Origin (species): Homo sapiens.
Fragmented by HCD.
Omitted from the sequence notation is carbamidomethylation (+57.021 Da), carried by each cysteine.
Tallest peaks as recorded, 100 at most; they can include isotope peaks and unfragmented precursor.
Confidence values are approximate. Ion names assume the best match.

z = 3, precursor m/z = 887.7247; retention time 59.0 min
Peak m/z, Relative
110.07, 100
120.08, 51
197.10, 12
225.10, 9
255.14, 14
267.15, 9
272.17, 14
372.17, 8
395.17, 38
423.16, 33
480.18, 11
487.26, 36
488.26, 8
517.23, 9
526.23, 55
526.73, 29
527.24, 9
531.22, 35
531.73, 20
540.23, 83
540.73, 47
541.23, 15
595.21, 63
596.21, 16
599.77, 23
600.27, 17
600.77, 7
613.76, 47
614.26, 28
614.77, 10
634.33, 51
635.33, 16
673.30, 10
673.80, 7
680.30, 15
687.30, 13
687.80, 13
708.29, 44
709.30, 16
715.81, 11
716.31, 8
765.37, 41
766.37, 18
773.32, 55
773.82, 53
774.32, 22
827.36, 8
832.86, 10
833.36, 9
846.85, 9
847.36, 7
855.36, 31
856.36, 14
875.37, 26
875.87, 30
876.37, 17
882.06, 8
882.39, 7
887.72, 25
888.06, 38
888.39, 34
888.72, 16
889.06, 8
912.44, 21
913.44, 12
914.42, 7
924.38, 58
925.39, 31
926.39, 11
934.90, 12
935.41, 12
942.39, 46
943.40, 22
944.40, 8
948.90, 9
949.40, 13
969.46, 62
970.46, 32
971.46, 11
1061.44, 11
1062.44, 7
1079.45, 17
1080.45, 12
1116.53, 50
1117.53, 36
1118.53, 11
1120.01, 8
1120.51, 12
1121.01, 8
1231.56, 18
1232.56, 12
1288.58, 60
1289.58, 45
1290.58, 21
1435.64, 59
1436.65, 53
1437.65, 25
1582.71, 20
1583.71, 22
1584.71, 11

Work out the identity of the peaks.
272.17 y2 +PR, 487.26 y5 +GGT, 634.33 y6 +F, 765.37 y7 +M, 912.44 y8 +F, 969.46 y9 +G, 1116.53 y10 +F, 1231.56 y11 +D, 1288.58 y12 +G, 1435.64 y13 +F, 1582.71 y14 +F, 1120.01 y20²⁺, 423.16 b4, 480.18 b5 +G, 595.21 b6 +D, 708.29 b7 +I, 855.36 b8 +F, 942.39 b9 +S, 1079.45 b10 +H, 540.23 b10²⁺, 613.76 b11²⁺ +F, 687.30 b12²⁺ +F, 715.81 b13²⁺ +G, 773.32 b14²⁺ +D, 846.85 b15²⁺ +F, 875.37 b16²⁺ +G, 948.90 b17²⁺ +F, 255.14 y2-NH3, 924.38 b9-H2O, 1061.44 b10-H2O, 531.22 b10-H2O²⁺, 395.17 a4, 680.30 a7, 827.36 a8, 882.06 parent-NH3³⁺, 887.72 parent³⁺, 197.10 SH-CO internal, 225.10 SH internal, 372.17 FSH internal, 110.07 H immonium, 120.08 F immonium, 488.26 y5 M+1, 531.73 b10-H2O²⁺ M+1, 540.73 b10²⁺ M+1, 541.23 b10²⁺ M+2, 596.21 b6 M+1, 614.26 b11²⁺ M+1, 614.77 b11²⁺ M+2, 635.33 y6 M+1, 687.80 b12²⁺ M+1, 709.30 b7 M+1, 716.31 b13²⁺ M+1, 766.37 y7 M+1, 773.82 b14²⁺ M+1, 774.32 b14²⁺ M+2, 847.36 b15²⁺ M+1, 856.36 b8 M+1, 875.87 b16²⁺ M+1, 876.37 b16²⁺ M+2, 882.39 parent-NH3³⁺ M+1, 888.06 parent³⁺ M+1, 888.39 parent³⁺ M+2, 888.72 parent³⁺ M+3, 913.44 y8 M+1, 925.39 b9-H2O M+1, 926.39 b9-H2O M+2, 943.40 b9 M+1, 944.40 b9 M+2, 949.40 b17²⁺ M+1, 970.46 y9 M+1, 971.46 y9 M+2, 1062.44 b10-H2O M+1, 1080.45 b10 M+1, 1117.53 y10 M+1, 1118.53 y10 M+2, 1120.51 y20²⁺ M+1, 1121.01 y20²⁺ M+2, 1232.56 y11 M+1, 1289.58 y12 M+1, 1290.58 y12 M+2, 1436.65 y13 M+1, 1437.65 y13 M+2, 1583.71 y14 M+1, 1584.71 y14 M+2

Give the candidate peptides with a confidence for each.
[-17.0265]-QSSHGDIFSHFFGDFGFMFGGTPR
Confidence in the match: 0.99

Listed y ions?
y2, y5, y6, y7, y8, y9, y10, y11, y12, y13, y14 and y20.

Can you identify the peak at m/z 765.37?
The identity of the m/z 765.37 peak is y7: the last 7 residues (MFGGTPR), charge 1+.

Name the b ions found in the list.
b4, b5, b6, b7, b8, b9, b10, b11, b12, b13, b14, b15, b16 and b17.